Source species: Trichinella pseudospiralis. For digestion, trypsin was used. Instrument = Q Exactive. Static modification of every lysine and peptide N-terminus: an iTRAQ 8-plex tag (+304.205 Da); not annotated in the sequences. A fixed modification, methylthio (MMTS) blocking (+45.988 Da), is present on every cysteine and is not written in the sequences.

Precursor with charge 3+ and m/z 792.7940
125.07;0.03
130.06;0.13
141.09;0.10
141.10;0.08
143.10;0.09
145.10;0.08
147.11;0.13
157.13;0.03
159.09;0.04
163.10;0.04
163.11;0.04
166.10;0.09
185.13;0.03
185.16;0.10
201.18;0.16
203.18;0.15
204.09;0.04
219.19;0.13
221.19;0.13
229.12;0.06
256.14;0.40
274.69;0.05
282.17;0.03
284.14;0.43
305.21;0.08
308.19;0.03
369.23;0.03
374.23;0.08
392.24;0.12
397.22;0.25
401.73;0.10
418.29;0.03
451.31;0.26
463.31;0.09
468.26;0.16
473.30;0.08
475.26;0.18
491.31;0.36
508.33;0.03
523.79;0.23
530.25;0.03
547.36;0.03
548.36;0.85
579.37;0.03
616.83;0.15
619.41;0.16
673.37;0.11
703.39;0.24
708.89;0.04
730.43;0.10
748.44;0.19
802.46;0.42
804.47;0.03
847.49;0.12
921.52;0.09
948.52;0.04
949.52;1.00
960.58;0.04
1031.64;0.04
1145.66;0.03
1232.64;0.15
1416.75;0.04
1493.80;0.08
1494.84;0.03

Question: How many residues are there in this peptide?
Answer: 16 amino acid residues.

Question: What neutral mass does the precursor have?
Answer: A neutral mass of 2375.360 Da follows from (m/z − 1.00728) × 3.

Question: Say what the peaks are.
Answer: 451.31 y1 +K; 548.36 y2 +P; 274.69 y2(2+); 619.41 y3 +A; 748.44 y4 +E; 960.58 y6 +LV; 1031.64 y7 +A; 392.24 b1 +S; 491.31 b2 +V; 703.39 b4 +PD; 802.46 b5 +V; 949.52 b6 +F; 1232.64 b8 +PW; 1416.75 b10 +LA; 730.43 y4-18; 473.30 b2-18; 463.31 a2; 921.52 a6; 157.13 int LA-28; 185.13 int LA; 229.12 int VE; 256.14 int PW-28; 284.14 int PW; 397.22 int PWL; 468.26 int PWLA; 159.09 imm(W); 305.21 whole tag

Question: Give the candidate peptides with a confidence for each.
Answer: {"SVPDVFPWLALVEAPK": "99%"}

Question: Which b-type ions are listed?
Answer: b1, b2, b4, b5, b6, b8 and b10.